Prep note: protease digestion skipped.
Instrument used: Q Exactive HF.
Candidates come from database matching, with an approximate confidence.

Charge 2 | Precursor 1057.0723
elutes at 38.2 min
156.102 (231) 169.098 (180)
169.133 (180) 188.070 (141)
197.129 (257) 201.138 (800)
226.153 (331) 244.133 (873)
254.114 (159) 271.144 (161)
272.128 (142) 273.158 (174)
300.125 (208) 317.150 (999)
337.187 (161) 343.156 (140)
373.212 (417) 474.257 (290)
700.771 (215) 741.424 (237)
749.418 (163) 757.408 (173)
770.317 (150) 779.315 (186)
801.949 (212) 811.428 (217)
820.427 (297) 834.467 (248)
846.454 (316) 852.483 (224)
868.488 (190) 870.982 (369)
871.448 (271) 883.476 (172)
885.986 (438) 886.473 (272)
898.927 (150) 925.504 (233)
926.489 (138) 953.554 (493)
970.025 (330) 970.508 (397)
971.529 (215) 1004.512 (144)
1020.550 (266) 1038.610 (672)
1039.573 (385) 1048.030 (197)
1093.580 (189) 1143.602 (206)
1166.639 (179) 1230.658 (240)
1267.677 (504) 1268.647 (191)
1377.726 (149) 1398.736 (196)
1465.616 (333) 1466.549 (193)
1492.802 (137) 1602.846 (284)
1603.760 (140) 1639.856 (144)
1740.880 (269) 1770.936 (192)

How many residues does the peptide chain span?
The peptide has 21 residues.

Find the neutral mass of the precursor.
Neutral mass = 2 × (m/z − 1.00728) = 2112.130 Da.

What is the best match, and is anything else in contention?
SSPAPAPKFSPVTPKFTPVAS (almost certain)

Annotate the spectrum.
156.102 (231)[none] 169.098 (180)[none]
169.133 (180)[none] 188.070 (141)[none]
197.129 (257)[none] 201.138 (800)[none]
226.153 (331)[none] 244.133 (873)[a3]
254.114 (159)[b3-H2O] 271.144 (161)[none]
272.128 (142)[b3] 273.158 (174)[none]
300.125 (208)[none] 317.150 (999)[none]
337.187 (161)[int PAPA] 343.156 (140)[b4]
373.212 (417)[y4] 474.257 (290)[y5]
700.771 (215)[none] 741.424 (237)[none]
749.418 (163)[y7] 757.408 (173)[none]
770.317 (150)[none] 779.315 (186)[none]
801.949 (212)[y15++] 811.428 (217)[b16-H2O++]
820.427 (297)[none] 834.467 (248)[none]
846.454 (316)[none] 852.483 (224)[none]
868.488 (190)[none] 870.982 (369)[b17++]
871.448 (271)[none] 883.476 (172)[b9]
885.986 (438)[y17++] 886.473 (272)[none]
898.927 (150)[none] 925.504 (233)[none]
926.489 (138)[none] 953.554 (493)[none]
970.025 (330)[y19++] 970.508 (397)[b10]
971.529 (215)[none] 1004.512 (144)[none]
1020.550 (266)[none] 1038.610 (672)[none]
1039.573 (385)[none] 1048.030 (197)[none]
1093.580 (189)[none] 1143.602 (206)[none]
1166.639 (179)[b12] 1230.658 (240)[y12]
1267.677 (504)[b13] 1268.647 (191)[none]
1377.726 (149)[y13] 1398.736 (196)[none]
1465.616 (333)[none] 1466.549 (193)[none]
1492.802 (137)[b15] 1602.846 (284)[none]
1603.760 (140)[none] 1639.856 (144)[b16]
1740.880 (269)[none] 1770.936 (192)[none]

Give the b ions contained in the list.
b3, b4, b9, b10, b12, b13, b15, b16 and b17.

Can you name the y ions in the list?
y4, y5, y7, y12, y13, y15, y17 and y19.